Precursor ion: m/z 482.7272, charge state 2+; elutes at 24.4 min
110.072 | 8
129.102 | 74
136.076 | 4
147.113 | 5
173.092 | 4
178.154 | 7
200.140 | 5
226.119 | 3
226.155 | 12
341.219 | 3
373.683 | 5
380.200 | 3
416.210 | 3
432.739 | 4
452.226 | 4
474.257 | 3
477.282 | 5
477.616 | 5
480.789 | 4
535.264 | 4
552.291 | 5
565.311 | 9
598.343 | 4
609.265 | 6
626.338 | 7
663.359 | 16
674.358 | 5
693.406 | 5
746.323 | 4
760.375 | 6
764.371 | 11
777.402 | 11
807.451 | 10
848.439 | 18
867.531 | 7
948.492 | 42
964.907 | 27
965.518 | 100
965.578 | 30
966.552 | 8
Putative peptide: AEHEAAHSL
How sure: 0.90
Competing matches: none found
PTMs: none
Monoisotopic mass: 963.4410 Da
Precursor mass error: -1.2 ppm
Matched intensity: 8%
Bonds covered: 3 of 8
Protein's organism: Homo sapiens
Fragment matches:
764.37: y7
609.27: b6
746.32: b7 +H
373.68: y7-18^2
173.09: a2
110.07: imm H

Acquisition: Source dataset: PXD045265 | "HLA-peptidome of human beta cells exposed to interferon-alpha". The specimen is from Homo sapiens. The analysis was done without digesting the sample with a protease. Spectrometer: Q Exactive HF.